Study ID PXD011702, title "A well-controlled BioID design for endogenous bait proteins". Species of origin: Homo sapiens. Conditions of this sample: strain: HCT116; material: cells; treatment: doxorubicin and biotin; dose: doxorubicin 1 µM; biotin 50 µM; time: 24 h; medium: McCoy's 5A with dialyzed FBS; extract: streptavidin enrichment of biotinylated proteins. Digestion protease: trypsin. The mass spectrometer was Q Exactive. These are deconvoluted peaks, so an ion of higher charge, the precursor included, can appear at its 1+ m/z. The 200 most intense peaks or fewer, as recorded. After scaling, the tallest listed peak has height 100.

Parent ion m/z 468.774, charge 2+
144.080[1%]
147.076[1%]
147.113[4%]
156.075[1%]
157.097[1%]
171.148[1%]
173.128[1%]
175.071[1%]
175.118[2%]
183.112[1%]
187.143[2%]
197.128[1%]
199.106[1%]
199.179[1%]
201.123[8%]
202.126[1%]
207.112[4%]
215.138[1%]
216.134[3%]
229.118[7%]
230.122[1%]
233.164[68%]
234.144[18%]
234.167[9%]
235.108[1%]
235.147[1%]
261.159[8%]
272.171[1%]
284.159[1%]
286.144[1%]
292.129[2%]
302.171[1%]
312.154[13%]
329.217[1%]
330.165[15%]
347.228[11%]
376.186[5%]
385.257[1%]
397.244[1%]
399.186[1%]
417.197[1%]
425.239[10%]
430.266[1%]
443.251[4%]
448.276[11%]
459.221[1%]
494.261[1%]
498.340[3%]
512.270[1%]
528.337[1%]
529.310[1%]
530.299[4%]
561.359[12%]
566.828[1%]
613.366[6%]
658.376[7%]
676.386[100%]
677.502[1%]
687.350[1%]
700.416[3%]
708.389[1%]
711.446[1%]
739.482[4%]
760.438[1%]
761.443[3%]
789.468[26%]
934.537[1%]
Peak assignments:
| m/z | ion |
|---|---|
| 147.113 | y1 +K |
| 234.144 | y2 +S |
| 347.228 | y3 +L |
| 448.276 | y4 +T |
| 561.359 | y5 +L |
| 676.386 | y6 +D |
| 789.468 | y7 +I |
| 261.159 | b2 +FI |
| 376.186 | b3 +D |
| 216.134 | y2-H2O |
| 329.217 | y3-H2O |
| 430.266 | y4-H2O |
| 658.376 | y6-H2O |
| 233.164 | a2 |
| 173.128 | LS-CO internal |
| 183.112 | LS-H2O internal |
| 187.143 | LT-CO internal |
| 197.128 | LT-H2O internal |
| 201.123 | LS internal |
| 215.138 | LT internal |
| 229.118 | ID internal |
| 284.159 | TLS-H2O internal |
| 302.171 | TLS internal |
| 312.154 | DLT-H2O internal |
| 330.165 | DLT internal |
| 443.251 | IDLT internal |
| 202.126 | LS internal isotope |
| 230.122 | ID internal isotope |
| 234.167 | a2 isotope |
| 235.147 | y2 isotope |
Best candidate: FIDLTLSK
Confidence in the match: 99%
Calculated mass: 935.5328 Da; Explained intensity: 85%; Bonds covered: 7 of 7; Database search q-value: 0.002; Protein match: GTP-binding protein 4 (GTPBP4, Q9BZE4); Position in protein: 18-25; Organism: Homo sapiens; Precursor neutral mass: 935.533 Da; Order not fixed by the main ion series: none